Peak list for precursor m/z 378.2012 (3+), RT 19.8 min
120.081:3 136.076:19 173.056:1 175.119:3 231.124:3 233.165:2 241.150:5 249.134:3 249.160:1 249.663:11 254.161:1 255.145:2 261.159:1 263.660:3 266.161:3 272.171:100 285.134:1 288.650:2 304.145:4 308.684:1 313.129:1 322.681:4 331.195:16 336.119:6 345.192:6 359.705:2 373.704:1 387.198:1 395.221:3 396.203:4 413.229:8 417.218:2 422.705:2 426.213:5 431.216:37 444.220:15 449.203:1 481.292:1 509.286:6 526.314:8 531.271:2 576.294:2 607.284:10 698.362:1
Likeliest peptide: KHFLYGDPR (0.99)
Modified residues: none
Elemental formula: C53H77N15O13
Monoisotopic mass: 1131.5825 Da
Mass error: -0.7 ppm
Share of listed intensity explained: 83%
Neutral mass: 1131.582 Da
Stretches of unproven order: K1-H2
Annotated peaks: 175.119 = y1, 272.171 = y2, 387.198 = y3, 444.220 = y4, 607.284 = y5, 304.145 = y5^2, 266.161 = b2, 413.229 = b3, 526.314 = b4, 263.660 = b4^2, 345.192 = b5^2, 373.704 = b6^2, 431.216 = b7^2, 254.161 = y2-H2O, 255.145 = y2-NH3, 426.213 = y4-H2O, 249.134 = b2-NH3, 395.221 = b3-H2O, 396.203 = b3-NH3, 509.286 = b4-NH3, 422.705 = b7-NH3^2, 173.056 = internal GD, 233.165 = internal FL-CO, 261.159 = internal FL, 285.134 = internal HF, 336.119 = internal YGD, 449.203 = internal LYGD, 120.081 = Imm-F, 136.076 = Imm-Y

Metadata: Sample details: run type: standard. Tandem mass spectra were obtained by HCD. The sample consists of synthetic peptides.